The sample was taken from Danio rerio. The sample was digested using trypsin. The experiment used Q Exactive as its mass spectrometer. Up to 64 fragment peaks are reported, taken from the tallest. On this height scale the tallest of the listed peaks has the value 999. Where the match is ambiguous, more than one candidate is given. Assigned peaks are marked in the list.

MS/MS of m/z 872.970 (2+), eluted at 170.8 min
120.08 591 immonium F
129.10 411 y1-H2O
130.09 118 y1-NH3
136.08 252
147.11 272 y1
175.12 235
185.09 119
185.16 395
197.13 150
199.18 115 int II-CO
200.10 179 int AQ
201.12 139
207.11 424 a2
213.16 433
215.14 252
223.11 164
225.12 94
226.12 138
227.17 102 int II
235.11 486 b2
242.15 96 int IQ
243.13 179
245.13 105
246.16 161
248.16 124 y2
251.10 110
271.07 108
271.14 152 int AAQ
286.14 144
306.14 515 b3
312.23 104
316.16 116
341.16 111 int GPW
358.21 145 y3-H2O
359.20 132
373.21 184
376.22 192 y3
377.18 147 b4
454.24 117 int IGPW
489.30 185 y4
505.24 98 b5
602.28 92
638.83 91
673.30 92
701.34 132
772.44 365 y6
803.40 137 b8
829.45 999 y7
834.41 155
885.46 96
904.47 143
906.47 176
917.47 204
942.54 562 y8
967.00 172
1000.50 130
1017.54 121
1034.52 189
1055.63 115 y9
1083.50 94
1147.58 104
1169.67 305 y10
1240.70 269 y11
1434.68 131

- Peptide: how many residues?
  Its length is 16 residues.

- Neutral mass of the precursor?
  1743.925 Da, calculated as (m/z − 1.00728) × 2.

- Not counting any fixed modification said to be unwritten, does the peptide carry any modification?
  No, none.

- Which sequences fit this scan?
  SFAAQANIIGPWIQTK
Confidence: 99%
Alternative assignments: none

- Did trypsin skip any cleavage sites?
  The peptide contains none.